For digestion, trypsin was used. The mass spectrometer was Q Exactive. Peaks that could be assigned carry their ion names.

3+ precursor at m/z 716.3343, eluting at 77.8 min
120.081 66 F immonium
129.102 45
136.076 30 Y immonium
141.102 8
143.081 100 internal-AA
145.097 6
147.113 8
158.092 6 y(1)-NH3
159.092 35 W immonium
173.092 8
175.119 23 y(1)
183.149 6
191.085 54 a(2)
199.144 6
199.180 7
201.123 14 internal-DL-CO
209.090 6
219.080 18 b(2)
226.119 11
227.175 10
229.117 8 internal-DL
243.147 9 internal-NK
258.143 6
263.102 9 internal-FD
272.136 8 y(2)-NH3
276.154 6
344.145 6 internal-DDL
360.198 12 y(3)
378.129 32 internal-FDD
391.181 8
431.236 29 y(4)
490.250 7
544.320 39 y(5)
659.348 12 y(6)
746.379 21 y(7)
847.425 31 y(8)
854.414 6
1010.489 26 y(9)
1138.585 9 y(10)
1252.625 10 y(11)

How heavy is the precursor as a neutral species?
2145.981 Da, found by subtracting 1.00728 from the m/z and multiplying the difference by 3.

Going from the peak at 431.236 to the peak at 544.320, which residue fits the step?
The gap equals 113.084 and corresponds to leucine or isoleucine (L/I), which has a residue mass of 113.084.

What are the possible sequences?
1. SMFDDLWNKYTSDIAANR: 0.99

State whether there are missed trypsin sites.
1, on the C-terminal side of K9.

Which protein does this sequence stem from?
Signal peptide peptidase SppA (sppA, Q73QY7), residues 227 to 244.

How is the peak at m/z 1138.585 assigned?
What appears at m/z 1138.585 is y(10), namely the last 10 residues (KYTSDIAANR), charge 1+.